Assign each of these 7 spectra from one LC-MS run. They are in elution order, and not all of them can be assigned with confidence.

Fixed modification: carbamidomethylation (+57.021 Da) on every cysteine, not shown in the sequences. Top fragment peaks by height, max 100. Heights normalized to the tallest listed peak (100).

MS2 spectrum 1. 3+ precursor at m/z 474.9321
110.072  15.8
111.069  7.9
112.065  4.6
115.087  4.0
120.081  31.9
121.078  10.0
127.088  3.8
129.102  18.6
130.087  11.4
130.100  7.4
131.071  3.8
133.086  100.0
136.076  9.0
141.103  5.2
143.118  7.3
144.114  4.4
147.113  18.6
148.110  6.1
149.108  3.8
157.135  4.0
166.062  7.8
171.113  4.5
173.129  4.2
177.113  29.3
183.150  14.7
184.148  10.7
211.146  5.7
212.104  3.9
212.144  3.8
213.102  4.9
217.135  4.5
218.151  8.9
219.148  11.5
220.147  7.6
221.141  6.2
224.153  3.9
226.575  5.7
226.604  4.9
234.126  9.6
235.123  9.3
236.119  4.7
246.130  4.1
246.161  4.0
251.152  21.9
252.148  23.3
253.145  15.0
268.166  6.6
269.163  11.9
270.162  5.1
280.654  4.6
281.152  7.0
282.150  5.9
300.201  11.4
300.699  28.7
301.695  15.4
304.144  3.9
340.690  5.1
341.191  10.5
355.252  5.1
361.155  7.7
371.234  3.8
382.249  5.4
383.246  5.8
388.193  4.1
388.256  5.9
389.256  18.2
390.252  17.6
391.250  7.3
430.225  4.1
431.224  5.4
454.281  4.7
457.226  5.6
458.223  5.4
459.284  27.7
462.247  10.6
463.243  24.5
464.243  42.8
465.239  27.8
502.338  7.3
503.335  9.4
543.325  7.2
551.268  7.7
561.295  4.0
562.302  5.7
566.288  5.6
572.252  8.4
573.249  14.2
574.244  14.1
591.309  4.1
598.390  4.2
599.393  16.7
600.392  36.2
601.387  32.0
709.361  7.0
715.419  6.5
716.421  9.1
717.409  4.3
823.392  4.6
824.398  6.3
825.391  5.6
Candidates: unassigned

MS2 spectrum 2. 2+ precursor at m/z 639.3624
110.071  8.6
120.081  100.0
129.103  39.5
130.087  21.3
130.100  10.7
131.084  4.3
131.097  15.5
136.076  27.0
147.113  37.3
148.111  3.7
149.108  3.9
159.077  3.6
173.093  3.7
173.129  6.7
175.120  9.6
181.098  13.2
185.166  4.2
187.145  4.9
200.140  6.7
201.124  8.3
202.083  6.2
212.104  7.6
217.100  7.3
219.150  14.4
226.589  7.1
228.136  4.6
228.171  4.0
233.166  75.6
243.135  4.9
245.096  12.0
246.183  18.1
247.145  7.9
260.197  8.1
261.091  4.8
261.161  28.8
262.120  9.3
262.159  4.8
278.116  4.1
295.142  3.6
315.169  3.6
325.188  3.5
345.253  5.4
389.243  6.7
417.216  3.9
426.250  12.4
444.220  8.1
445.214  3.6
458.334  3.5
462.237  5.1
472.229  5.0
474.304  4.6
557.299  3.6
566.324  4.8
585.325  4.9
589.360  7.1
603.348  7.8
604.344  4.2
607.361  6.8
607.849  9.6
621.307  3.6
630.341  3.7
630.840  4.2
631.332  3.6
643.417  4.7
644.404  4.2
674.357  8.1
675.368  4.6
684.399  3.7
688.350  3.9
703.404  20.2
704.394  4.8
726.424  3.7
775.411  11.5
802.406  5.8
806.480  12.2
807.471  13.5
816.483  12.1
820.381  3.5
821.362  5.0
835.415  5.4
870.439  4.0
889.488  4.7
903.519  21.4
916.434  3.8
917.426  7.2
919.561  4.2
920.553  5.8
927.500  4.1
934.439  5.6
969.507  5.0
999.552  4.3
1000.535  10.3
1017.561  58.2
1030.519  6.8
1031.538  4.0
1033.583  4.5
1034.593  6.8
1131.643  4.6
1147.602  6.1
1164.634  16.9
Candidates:
1. IFNSLNSLELK, probability 99%
Bond coverage: 9 of 10
Ions assigned: {"immonium F": 120.081, "a2": 233.166, "y9": 1017.561, "y1-H2O": 129.103, "y1": 147.113, "b2": 261.161, "y8": 903.519, "y1-NH3": 130.087, "y6": 703.404, "y10": 1164.634, "y7": 816.483, "y9-NH3": 1000.535, "FN internal": 262.120, "SL internal": 201.124, "b4-H2O": 444.220, "y2": 260.197, "y5": 589.360, "SL-CO internal": 173.129, "y3": 389.243, "LN-CO internal": 200.140, "NS internal": 202.083, "y10-NH3": 1147.602, "b4": 462.237, "LE internal": 243.135, "b8": 889.488, "LN internal": 228.136, "y9-H2O": 999.552, "prec-NH3^2": 630.840, "NSL internal": 315.169, "b4-NH3": 445.214}
Another precursor seems to contribute: M(+15.99)PNIYNALVVK (2+, m/z 639.36): b2 245.096, y2 246.183, y3 345.253, y4 458.334, y6 643.417, y7 806.480, y8 919.561

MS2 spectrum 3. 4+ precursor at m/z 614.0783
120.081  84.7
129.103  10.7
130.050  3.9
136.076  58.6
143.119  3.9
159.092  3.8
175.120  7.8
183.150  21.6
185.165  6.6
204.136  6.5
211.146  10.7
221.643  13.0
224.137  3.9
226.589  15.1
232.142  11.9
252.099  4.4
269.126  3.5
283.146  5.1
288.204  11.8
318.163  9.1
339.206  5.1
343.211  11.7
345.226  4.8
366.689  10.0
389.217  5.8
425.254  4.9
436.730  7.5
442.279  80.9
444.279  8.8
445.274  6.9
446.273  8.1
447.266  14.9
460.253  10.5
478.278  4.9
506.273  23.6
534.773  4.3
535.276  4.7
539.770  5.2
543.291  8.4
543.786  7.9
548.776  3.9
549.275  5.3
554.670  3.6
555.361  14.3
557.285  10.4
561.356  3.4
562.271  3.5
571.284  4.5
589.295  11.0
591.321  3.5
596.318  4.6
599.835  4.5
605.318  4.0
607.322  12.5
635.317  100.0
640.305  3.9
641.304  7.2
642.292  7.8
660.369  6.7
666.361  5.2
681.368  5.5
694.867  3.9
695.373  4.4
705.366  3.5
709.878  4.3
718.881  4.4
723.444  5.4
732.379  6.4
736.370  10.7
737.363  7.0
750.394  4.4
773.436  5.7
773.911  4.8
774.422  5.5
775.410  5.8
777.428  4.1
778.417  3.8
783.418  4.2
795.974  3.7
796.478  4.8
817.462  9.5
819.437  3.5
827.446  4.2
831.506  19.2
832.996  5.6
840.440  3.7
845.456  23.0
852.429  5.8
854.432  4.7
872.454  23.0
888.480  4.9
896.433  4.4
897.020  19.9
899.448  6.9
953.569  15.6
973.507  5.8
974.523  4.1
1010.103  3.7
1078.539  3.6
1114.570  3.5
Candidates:
1. ELELLFTQLSFLWDEFPLGR, probability 30%
Ions assigned: {"immonium F": 120.081, "y4": 442.279, "y4^2": 221.643, "y2": 232.142, "y1": 175.120, "y4-NH3": 425.254, "y3": 345.226, "b8": 974.523, "immonium W": 159.092, "FLWD internal": 562.271, "y9-H2O": 1114.570}

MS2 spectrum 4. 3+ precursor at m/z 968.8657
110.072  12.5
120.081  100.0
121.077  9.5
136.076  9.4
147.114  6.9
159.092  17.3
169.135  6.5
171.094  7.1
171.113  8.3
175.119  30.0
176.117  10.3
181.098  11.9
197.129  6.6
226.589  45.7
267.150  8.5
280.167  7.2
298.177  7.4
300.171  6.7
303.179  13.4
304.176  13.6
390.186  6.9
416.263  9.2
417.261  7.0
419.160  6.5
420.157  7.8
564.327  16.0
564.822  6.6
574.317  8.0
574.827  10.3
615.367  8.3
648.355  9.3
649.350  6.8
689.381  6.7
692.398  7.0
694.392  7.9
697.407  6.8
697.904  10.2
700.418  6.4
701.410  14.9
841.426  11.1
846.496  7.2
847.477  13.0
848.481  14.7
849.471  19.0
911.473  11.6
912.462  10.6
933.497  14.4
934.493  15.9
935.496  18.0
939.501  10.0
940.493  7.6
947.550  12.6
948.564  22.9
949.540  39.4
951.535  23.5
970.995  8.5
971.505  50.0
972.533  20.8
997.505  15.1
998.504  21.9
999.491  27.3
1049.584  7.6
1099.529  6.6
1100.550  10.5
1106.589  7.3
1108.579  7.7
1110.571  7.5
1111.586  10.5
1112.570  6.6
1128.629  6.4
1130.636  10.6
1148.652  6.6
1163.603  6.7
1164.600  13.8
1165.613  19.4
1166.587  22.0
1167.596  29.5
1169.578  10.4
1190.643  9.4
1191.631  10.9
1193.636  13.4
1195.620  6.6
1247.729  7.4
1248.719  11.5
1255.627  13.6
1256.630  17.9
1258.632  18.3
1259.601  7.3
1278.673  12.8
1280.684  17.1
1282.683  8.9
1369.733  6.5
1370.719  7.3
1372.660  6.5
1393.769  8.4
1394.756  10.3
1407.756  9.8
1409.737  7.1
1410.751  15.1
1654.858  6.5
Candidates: unassigned

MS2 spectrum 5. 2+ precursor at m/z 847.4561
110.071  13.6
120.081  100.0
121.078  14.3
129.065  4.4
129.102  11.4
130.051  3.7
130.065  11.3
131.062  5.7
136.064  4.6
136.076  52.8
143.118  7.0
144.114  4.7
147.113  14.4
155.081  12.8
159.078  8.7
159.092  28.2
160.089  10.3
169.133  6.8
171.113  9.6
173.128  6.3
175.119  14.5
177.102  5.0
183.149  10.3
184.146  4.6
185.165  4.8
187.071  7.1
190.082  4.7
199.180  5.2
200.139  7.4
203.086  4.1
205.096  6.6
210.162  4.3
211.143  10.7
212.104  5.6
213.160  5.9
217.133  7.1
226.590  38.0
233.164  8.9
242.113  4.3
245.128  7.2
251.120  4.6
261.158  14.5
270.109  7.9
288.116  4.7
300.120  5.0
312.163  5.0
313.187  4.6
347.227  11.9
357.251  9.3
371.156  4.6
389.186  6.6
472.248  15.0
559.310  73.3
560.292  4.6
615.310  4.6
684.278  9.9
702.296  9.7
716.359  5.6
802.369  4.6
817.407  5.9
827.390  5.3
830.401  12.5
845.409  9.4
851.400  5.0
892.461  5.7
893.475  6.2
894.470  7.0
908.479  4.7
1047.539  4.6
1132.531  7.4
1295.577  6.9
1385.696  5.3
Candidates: unassigned

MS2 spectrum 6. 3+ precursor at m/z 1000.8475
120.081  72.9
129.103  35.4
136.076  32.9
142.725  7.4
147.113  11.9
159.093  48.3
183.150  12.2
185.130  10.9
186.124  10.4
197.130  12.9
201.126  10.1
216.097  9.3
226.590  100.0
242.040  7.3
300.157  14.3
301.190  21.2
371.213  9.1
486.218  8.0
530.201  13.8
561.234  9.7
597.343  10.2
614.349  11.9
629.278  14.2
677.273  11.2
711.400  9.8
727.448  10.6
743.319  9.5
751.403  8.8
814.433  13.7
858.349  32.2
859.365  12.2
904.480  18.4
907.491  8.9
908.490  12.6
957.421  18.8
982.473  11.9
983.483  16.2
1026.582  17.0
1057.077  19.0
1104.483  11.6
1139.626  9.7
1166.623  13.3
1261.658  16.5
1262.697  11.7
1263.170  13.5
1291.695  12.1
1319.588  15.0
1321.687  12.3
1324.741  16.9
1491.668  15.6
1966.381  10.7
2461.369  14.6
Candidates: unknown

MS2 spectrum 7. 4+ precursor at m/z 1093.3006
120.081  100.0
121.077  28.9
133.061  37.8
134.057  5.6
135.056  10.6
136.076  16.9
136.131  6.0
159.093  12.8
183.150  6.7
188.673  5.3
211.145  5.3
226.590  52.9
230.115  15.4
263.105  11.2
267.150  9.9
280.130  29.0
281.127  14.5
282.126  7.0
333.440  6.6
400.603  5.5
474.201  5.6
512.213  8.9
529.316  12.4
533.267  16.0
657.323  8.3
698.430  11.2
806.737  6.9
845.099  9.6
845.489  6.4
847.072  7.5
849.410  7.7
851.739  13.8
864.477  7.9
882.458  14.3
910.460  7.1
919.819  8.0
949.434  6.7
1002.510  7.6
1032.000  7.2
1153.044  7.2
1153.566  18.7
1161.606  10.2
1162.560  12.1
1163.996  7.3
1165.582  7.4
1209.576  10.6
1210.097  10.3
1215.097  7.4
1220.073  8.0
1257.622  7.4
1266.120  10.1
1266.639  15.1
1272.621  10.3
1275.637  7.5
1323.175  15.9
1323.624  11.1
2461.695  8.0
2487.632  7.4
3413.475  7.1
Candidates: no confident match

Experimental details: Sample from Arabidopsis thaliana. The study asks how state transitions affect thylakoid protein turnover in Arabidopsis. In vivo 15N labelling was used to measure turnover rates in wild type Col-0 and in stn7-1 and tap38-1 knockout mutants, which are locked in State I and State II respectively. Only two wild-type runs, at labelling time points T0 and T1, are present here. The sample: strain: Col-0; genotype: wild type; treatment: 15N metabolic labelling. Peptides were produced with trypsin as the protease. Mass spectrometer: Orbitrap Exploris 240. Fragmentation method: HCD.